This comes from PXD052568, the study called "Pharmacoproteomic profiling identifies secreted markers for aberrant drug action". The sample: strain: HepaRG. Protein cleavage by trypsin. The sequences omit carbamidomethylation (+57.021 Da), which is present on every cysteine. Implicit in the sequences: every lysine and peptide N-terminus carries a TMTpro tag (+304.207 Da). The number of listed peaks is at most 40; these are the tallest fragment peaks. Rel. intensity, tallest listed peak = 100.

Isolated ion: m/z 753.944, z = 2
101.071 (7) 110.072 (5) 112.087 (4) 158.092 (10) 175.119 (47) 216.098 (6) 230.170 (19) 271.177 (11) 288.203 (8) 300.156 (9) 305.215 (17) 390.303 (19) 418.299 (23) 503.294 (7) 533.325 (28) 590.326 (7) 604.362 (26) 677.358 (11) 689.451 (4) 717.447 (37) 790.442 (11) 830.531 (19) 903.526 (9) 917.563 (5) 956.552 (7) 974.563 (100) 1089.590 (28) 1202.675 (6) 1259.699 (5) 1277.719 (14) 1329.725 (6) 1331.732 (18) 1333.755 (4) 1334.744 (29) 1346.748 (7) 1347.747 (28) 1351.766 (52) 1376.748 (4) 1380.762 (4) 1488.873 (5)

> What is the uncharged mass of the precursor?
It is 1505.873 Da, since (m/z − 1.00728) × 2 gives that value.

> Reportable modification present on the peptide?
No.

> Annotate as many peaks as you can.
101.071 imm Q, 112.087 imm R-NH3, 158.092 y1-NH3, 175.119 y1, 216.098 SQ internal, 271.177 y2-NH3, 288.203 y2, 300.156 DAL internal, 305.215 whole tag, 390.303 a1, 418.299 b1, 503.294 y4, 533.325 b2, 590.326 y5, 604.362 b3, 677.358 y6, 689.451 a4, 717.447 b4, 790.442 y7, 830.531 b5, 903.526 y8, 917.563 b6, 956.552 y9-H2O, 974.563 y9, 1089.590 y10

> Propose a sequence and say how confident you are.
1. IDALLSSSQIR: 0.99

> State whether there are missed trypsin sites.
No missed cleavages.

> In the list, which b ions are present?
b1, b2, b3, b4, b5 and b6.

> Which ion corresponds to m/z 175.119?
m/z 175.119 = y1; the last residue (R), charge 1+.